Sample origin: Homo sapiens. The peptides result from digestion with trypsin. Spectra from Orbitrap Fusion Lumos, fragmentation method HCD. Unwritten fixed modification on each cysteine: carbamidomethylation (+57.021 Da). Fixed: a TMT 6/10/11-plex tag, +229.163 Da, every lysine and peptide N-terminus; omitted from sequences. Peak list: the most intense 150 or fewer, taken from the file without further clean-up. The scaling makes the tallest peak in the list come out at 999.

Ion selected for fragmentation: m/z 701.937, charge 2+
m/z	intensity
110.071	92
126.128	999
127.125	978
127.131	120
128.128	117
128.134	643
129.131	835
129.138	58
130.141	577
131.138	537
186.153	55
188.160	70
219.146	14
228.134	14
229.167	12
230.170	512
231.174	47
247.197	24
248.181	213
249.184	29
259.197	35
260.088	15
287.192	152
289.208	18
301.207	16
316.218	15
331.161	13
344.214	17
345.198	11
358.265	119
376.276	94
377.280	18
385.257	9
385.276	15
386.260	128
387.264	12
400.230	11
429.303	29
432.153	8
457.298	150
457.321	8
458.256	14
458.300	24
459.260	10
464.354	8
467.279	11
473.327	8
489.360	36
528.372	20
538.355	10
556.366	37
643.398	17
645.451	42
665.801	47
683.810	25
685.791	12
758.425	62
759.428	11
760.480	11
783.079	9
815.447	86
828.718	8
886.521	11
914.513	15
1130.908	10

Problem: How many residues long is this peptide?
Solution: 10 residues in total.

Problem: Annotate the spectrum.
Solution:
mz,ion
376.276,y1 +K
489.360,y2 +I
645.451,y4 +GV
760.480,y5 +D
287.192,b1 +G
386.260,b2 +V
457.298,b3 +A
556.366,b4 +V
643.398,b5 +S
758.425,b6 +D
815.447,b7 +G
914.513,b8 +V
538.355,b4-18
259.197,a1
358.265,a2
429.303,a3
528.372,a4
886.521,a8
260.088,int. SDG
230.170,cleaved tag
126.128,reporter
127.125,reporter
127.131,reporter
128.128,reporter
128.134,reporter
129.131,reporter
129.138,reporter
130.141,reporter
131.138,reporter
231.174,cleaved tag+i
377.280,y1+i
387.264,b2+i
458.300,b3+i
759.428,b6+i

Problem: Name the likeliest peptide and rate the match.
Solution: GVAVSDGVIK (secure, 99%)

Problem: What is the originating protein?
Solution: Cofilin-1 (CFL1, P23528), residues 4 to 13.

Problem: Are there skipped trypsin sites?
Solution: None were missed.

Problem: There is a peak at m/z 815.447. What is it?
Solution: At m/z 815.447 the ion is b7, which denotes the first 7 residues (GVAVSDG), charge 1+.

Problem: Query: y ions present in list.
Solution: y1, y2, y4 and y5.